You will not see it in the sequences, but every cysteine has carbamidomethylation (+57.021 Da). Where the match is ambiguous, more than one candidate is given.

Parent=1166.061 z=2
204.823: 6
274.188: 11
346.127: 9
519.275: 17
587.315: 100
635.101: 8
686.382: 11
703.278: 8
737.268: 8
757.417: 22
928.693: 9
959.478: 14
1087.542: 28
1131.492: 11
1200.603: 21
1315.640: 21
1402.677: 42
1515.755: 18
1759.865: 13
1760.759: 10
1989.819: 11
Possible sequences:
  LLDTEDELSDIQSDAVPSEVR	high, 99%
Mods: none
Molecular formula: C97H159N25O41
Theoretical neutral mass: 2330.1125 Da
Share of listed intensity explained: 81%
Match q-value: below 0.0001
Protein: Dual specificity calcium/calmodulin-dependent 3',5'-cyclic nucleotide phosphodiesterase 1C (PDE1C, Q14123)
Protein's organism: Homo sapiens
Stretches of unproven order: L1-E5, D6-E7, S13-D14, P17-E19, V20-R21
Peak labels:
- y2, 274.188
- DTE internal, 346.127
- y5, 587.315
- y6, 686.382
- y7, 757.417
- y9, 959.478
- y10, 1087.542
- b10, 1131.492
- y11, 1200.603
- y12, 1315.640
- y13, 1402.677
- y14, 1515.755
- y16, 1759.865

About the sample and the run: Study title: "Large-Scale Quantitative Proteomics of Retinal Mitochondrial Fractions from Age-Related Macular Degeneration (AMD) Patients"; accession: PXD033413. Taxonomy: Homo sapiens. Recorded for this sample: material: retinal pigment epithelium, organelle-enriched fraction; clinical group: early AMD (Minnesota Grading System stage 2). The protease used was trypsin. Source instrument: Orbitrap Fusion Lumos.